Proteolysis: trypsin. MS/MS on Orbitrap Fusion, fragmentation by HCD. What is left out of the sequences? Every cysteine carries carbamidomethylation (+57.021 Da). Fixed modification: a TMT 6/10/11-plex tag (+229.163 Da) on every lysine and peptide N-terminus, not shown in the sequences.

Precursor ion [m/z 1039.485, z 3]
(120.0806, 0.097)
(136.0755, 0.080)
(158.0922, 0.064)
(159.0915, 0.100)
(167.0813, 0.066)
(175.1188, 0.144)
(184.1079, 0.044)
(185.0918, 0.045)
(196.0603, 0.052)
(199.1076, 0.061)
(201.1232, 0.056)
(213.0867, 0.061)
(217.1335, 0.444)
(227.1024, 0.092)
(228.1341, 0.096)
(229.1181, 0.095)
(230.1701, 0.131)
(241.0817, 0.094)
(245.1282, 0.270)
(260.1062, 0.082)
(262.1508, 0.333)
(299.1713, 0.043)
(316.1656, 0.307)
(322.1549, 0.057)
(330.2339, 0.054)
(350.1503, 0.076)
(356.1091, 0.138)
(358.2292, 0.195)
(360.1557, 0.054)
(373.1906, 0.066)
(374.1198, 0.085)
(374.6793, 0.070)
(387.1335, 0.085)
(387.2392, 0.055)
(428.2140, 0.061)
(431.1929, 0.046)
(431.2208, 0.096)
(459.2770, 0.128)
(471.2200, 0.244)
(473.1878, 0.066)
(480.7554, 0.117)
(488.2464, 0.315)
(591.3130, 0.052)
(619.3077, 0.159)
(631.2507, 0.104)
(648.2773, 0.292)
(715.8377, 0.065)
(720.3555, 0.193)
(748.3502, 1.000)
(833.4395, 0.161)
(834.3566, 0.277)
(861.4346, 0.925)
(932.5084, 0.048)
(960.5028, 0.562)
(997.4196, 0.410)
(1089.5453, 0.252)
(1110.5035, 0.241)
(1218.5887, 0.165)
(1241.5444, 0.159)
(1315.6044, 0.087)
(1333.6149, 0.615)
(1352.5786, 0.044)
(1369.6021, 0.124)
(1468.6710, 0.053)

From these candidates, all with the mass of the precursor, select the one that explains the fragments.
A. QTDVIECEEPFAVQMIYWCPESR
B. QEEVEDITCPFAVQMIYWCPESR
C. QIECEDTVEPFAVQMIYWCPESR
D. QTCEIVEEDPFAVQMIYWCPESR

The answer is D, QTCEIVEEDPFAVQMIYWCPESR.

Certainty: 0.99
Fragment ions: 120.0806 Imm-F, 136.0755 Imm-Y, 158.0922 y1-NH3, 159.0915 Imm-W, 175.1188 y1, 185.0918 int(DP-CO), 199.1076 int(PE-CO), 201.1232 int(VE-CO), 213.0867 int(DP), 217.1335 int(PF-CO), 227.1024 int(PE), 228.1341 int(VQ), 229.1181 int(VE), 230.1701 intact tag, 245.1282 int(PF), 260.1062 int(QM), 262.1508 y2, 299.1713 int(AVQ), 316.1656 int(PFA), 322.1549 int(YW-CO), 330.2339 a1, 350.1503 int(YW), 356.1091 int(EED-H2O), 358.2292 b1, 360.1557 int(DPF), 373.1906 int(QMI), 374.1198 int(EED), 387.1335 int(CPE), 431.1929 int(DPFA), 459.2770 b2, 471.2200 y4-NH3, 473.1878 int(VEED), 488.2464 y4, 591.3130 a3, 619.3077 b3, 631.2507 y5-NH3, 648.2773 y5, 720.3555 a4, 748.3502 b4, 833.4395 a5, 834.3566 y6, 861.4346 b5, 932.5084 a6, 960.5028 b6, 997.4196 y7, 1089.5453 b7, 1110.5035 y8, 1218.5887 b8, 1241.5444 y9, 1315.6044 b9-H2O, 1333.6149 b9, 1352.5786 y10-NH3, 1369.6021 y10, 1468.6710 y11